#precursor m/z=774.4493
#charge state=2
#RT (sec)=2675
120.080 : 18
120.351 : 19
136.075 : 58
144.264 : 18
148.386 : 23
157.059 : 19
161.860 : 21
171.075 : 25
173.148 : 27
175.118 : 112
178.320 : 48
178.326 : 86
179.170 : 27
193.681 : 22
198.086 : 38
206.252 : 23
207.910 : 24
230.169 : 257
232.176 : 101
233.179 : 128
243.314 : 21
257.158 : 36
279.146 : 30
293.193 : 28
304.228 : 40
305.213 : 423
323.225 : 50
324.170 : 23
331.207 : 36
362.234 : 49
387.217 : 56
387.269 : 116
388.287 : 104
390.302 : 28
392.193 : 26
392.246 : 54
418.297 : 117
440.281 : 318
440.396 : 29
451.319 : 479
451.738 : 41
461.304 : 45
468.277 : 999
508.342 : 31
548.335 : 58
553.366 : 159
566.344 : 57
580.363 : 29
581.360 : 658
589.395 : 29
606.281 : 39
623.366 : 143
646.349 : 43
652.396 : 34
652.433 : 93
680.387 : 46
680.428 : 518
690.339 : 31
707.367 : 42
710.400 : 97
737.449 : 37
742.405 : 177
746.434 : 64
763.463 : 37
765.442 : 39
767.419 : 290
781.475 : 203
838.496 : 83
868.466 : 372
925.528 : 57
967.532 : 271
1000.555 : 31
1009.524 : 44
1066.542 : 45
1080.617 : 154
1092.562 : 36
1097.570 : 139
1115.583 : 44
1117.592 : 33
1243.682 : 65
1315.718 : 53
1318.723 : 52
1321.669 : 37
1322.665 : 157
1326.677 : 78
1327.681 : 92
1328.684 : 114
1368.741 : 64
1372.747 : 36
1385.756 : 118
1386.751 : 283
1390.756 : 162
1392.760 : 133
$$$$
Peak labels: 451.319 (y1 +K[TMTpro]), 566.344 (y2 +D), 623.366 (y3 +G), 710.400 (y4 +S), 767.419 (y5 +G), 868.466 (y6 +T), 967.532 (y7 +V), 1080.617 (y8 +I), 468.277 (b1 +[TMTpro]-Y), 581.360 (b2 +I), 680.428 (b3 +V), 781.475 (b4 +T), 838.496 (b5 +G), 925.528 (b6 +S), 1097.570 (b8 +GD), 548.335 (y2-H2O), 763.463 (b4-H2O), 440.281 (a1), 553.366 (a2), 652.433 (a3), 765.442 (parent-H2O++), 136.075 (Imm-Y), 305.213 (tag ion)
Sequence: [TMTpro]-YIVTGSGDK[TMTpro] (prob. 99%)
Modifications: a TMTpro tag on the N-terminus and a TMTpro tag on K9; Elemental formula: C57[13C]14H116N12[15N]4O21; Precursor mass error: -0.7 ppm; Bond coverage: 8 of 8; Precursor neutral mass: 1546.884 Da; Order not fixed by the main ion series: none

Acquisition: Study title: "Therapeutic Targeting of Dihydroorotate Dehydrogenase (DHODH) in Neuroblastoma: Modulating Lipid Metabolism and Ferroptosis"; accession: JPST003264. The sample comes from Homo sapiens. The study tests whether the multi-kinase inhibitor Regorafenib acts through DHODH inhibition in neuroblastoma. Proteomes of SK-N-BE(2)C cells treated with Regorafenib or DMSO were compared with DHODH shRNA knockdown and LacZ control cells, three biological replicates each. All samples were multiplexed in one TMTpro 18-plex set and fractionated. Sample details: strain: SK-N-BE(2)C; material: cells; medium: DMEM with 10% fetal bovine serum; mixed conditions: Regorafenib vs DMSO vehicle, DHODH shRNA knockdown vs LacZ control; fraction: fraction 7. For digestion, trypsin was used. Fragmentation was carried out by HCD, with Orbitrap Fusion Lumos as the instrument.